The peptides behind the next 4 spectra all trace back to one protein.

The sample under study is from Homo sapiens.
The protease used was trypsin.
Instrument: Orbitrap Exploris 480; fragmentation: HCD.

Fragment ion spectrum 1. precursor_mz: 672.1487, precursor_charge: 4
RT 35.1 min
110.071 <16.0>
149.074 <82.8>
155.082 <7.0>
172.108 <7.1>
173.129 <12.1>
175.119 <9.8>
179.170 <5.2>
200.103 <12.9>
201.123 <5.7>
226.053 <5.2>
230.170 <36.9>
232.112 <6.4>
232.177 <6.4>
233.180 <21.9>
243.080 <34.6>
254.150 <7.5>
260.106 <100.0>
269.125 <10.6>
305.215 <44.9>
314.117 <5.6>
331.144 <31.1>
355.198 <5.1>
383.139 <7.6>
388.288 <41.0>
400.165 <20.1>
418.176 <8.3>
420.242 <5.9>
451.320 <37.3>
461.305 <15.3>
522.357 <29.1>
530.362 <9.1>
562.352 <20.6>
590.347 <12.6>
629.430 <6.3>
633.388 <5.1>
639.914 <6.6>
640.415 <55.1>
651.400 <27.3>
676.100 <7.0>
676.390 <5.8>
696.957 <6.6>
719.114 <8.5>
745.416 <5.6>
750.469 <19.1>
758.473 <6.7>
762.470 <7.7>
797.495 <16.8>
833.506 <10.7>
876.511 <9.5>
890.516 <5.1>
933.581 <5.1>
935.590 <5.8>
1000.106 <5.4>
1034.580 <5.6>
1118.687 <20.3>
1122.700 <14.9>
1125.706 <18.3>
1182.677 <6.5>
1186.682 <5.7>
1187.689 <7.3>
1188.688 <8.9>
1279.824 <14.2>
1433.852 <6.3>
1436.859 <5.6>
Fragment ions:
ion	m/z
y1 +K[TMTpro]	451.320
y2 +A	522.357
y3 +E	651.400
y4 +V	750.469
y6 +PK[TMTpro]	1279.824
y6++	640.415
y7++ +L	696.957
y10++ +GGS	797.495
y11+++ +K[TMTpro]	676.100
y12+++ +E	719.114
b2 +MQ	260.106
b3 +A	331.144
b4 +S	418.176
y3-H2O	633.388
y13-H2O++	1125.706
b2-NH3	243.080
b3-NH3	314.117
b4-H2O	400.165
a2	232.112
internal-QA-CO	172.108
internal-SI-CO	173.129
internal-QA	200.103
internal-SI	201.123
internal-GSLP	355.198
internal-PK[TMTpro]	530.362
internal-EK[TMTpro]	562.352
internal-PK[TMTpro]V	629.430
internal-PK[TMTpro]VE	758.473
internal-SIEK[TMTpro]	762.470
cleaved tag	305.215
Best candidate: MQASIEK[TMTpro]GGSLPK[TMTpro]VEAK[TMTpro] (99%)

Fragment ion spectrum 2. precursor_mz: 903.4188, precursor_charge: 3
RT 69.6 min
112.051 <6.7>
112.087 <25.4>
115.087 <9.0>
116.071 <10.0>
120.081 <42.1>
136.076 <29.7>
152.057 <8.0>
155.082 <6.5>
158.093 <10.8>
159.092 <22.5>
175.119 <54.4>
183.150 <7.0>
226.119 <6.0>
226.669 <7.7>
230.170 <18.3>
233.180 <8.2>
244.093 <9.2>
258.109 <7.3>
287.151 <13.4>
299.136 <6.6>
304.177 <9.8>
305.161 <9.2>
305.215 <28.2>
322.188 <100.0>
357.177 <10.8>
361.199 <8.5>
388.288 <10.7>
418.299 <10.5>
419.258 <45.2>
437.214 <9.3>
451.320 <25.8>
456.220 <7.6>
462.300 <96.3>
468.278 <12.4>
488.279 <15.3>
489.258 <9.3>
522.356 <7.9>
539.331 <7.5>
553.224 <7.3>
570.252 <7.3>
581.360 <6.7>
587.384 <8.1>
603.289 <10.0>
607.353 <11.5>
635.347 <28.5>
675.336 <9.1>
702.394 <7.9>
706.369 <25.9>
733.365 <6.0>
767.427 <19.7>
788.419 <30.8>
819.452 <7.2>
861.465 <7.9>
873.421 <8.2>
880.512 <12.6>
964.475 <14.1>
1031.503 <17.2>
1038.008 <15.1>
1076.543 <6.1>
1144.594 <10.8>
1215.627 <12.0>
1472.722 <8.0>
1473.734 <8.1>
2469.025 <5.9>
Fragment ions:
ion	m/z
y1 +R	175.119
y2 +W	361.199
y3 +Q	489.258
y4 +W	675.336
y5 +L	788.419
y7 +QD	1031.503
y8 +I	1144.594
y9 +A	1215.627
y11 +QE	1472.722
b1 +[TMTpro]-N	419.258
b2 +C[Trioxidation]	570.252
b4 +FR	873.421
b4++	437.214
y1-NH3	158.093
b2-NH3	553.224
internal-IQD	357.177
Imm-R-NH3	112.087
Imm-F	120.081
Imm-W	159.092
cleaved tag	305.215
y11 13C	1473.734
Best candidate: [TMTpro]-NC[Trioxidation]FRM[Oxidation]TDQEAIQDLWQWR (90%)

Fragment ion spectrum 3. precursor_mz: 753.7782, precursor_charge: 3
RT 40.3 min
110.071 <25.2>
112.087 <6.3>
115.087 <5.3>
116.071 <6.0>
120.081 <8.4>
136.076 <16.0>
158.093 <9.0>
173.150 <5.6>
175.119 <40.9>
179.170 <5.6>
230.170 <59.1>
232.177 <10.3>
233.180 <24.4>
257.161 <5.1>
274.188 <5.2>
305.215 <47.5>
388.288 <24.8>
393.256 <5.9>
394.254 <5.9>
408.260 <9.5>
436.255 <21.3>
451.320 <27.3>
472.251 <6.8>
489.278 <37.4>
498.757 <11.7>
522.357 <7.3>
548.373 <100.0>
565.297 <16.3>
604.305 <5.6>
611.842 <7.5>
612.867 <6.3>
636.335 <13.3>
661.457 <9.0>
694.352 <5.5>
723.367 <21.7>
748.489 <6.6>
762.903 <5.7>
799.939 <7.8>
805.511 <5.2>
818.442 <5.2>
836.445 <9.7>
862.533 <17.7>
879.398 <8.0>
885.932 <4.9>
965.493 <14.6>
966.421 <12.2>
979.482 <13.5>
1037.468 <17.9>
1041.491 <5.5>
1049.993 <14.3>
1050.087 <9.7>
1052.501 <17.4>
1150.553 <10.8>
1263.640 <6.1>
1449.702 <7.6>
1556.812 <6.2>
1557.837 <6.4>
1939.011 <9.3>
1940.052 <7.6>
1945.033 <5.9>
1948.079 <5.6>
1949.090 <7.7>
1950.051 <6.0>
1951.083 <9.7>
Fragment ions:
ion	m/z
y1 +K[TMTpro]	451.320
y2 +P	548.373
y3 +L	661.457
y4 +S	748.489
y5 +G	805.511
y6 +G	862.533
b1 +[TMTpro]-M	436.255
b2 +Q[Deamidated]	565.297
b3 +A	636.335
b4 +S	723.367
b5 +I	836.445
b6 +E	965.493
b10++	799.939
y5-H2O++	394.254
b5-H2O	818.442
a1	408.260
cleaved tag	305.215
Best candidate: [TMTpro]-MQ[Deamidated]ASIEK[TMTpro]GGSLPK[TMTpro] (99%)

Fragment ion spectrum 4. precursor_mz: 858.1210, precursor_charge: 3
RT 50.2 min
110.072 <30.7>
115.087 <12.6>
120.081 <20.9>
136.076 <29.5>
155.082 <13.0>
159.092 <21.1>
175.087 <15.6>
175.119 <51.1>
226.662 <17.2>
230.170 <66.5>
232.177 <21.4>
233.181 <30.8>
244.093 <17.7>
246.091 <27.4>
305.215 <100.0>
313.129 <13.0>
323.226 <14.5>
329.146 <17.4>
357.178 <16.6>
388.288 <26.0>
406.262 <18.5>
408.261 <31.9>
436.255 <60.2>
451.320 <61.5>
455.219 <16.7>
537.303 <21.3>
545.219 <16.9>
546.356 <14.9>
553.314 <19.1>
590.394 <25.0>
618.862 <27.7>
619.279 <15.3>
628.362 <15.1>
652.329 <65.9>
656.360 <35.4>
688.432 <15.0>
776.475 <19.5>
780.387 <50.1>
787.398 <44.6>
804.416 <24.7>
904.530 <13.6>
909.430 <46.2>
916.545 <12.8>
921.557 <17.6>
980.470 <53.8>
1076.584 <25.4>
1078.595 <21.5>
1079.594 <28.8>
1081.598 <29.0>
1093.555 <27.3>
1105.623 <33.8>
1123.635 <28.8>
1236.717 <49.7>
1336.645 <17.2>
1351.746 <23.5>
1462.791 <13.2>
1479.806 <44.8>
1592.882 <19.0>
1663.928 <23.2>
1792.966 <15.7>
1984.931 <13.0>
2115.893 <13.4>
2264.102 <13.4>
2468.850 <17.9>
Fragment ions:
ion	m/z
y1 +K[TMTpro]	451.320
y4 +QWR	921.557
y5 +W[Oxidation]	1123.635
y6 +L	1236.717
y6++	618.862
y7 +D	1351.746
y8 +Q	1479.806
y9 +I	1592.882
y10 +A	1663.928
y11 +E	1792.966
b1 +[TMTpro]-M	436.255
b2 +T	537.303
b3 +D	652.329
b4 +Q	780.387
b5 +E	909.430
b6 +A	980.470
b7 +I	1093.555
b9 +QD	1336.645
y2-NH3	590.394
y3-NH3	776.475
y4-NH3	904.530
a1	408.261
internal-DQ	244.093
internal-QEA	329.146
internal-IQD	357.178
Imm-W	159.092
cleaved tag	305.215
Best candidate: [TMTpro]-MTDQEAIQDLW[Oxidation]QWRK[TMTpro] (90%)

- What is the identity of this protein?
  Nucleophosmin (NPM1, P06748).

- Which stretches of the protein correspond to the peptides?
  MQASIEKGGSLPK (251-263), MQASIEKGGSLPKVEAK (251-267), NCFRMTDQEAIQDLWQWR (274-291), MTDQEAIQDLWQWRK (278-292).

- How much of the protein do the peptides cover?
  36 of its 294 residues (12%).